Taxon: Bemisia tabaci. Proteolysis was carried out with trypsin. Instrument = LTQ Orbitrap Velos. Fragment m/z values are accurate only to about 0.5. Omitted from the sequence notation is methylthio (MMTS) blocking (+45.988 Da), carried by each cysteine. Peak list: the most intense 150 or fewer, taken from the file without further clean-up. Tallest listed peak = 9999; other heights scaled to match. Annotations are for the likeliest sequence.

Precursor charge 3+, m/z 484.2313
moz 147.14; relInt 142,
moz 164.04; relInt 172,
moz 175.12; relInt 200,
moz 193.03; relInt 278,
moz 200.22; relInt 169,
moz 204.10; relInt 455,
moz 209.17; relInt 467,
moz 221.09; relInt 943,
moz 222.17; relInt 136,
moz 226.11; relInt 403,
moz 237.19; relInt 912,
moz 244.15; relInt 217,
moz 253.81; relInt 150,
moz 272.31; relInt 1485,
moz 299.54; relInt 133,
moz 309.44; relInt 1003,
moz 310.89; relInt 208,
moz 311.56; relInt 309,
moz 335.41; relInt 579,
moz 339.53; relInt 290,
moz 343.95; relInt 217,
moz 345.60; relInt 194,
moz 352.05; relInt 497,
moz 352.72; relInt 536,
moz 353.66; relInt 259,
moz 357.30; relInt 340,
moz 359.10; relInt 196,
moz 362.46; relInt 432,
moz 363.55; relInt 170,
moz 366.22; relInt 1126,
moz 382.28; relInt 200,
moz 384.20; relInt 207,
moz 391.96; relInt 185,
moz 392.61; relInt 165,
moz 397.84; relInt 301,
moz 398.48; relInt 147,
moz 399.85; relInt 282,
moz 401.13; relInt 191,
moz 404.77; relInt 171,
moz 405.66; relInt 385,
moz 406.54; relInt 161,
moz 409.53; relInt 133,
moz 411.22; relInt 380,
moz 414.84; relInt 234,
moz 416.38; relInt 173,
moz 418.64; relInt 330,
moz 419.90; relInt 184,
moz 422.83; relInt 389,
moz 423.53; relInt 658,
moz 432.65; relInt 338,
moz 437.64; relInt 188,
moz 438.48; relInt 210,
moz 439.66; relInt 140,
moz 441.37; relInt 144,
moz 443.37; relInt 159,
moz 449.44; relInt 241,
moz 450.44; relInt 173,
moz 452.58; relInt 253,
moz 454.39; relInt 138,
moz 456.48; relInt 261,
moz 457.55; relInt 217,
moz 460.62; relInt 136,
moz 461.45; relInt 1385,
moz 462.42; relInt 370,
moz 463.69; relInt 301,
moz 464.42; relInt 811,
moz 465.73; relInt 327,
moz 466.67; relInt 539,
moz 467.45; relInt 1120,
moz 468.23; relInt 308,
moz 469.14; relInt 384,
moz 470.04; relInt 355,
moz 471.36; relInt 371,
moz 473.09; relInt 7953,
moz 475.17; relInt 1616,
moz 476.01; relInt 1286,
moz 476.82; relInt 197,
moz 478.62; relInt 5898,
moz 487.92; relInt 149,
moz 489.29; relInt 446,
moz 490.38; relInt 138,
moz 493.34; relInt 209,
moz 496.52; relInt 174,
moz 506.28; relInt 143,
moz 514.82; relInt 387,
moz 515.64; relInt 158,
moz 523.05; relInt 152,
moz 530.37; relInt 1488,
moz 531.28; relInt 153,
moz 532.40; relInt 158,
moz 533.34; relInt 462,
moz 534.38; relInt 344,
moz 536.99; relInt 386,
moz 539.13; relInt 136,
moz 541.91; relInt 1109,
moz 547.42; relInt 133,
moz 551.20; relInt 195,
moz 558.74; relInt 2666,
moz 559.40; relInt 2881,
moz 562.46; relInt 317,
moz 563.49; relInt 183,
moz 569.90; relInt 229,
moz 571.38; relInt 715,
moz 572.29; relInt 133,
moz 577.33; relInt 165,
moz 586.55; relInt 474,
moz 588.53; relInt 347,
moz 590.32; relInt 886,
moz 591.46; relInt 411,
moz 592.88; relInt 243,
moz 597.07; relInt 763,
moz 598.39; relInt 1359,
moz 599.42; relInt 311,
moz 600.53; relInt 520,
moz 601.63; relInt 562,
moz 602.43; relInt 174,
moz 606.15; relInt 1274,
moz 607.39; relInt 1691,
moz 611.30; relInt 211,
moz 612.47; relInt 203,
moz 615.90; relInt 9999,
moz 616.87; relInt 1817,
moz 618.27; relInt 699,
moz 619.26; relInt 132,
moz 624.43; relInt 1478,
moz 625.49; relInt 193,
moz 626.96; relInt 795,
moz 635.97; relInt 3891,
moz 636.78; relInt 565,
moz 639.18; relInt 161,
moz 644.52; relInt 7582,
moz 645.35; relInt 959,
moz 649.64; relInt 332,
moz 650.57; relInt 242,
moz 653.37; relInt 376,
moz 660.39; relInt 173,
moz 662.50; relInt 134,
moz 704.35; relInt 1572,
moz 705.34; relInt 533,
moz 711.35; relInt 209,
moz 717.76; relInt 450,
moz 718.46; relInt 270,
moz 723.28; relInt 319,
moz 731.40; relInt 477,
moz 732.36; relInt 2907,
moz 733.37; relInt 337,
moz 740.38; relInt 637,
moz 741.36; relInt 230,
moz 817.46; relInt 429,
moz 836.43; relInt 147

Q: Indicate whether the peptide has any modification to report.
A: No modifications to list.

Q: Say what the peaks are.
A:
- y4, 461.45
- y5, 598.39
- y6, 711.35
- y9^2+, 530.37
- y10^2+, 558.74
- y11^2+, 615.90
- y12^2+, 644.52
- b2, 221.09
- b7, 740.38
- b11^2+, 624.43
- precursor-H2O^3+, 478.62
- y4 iso1, 462.42
- y5 iso1, 599.42
- b7 iso1, 741.36

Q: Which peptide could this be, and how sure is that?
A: YGNGGQYIHQEGK, 90%

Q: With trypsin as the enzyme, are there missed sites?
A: Missed cleavages: none.

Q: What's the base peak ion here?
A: The peak at m/z 615.90 is assigned to y11^2+, which represents the last 11 residues (NGGQYIHQEGK), charge 2+.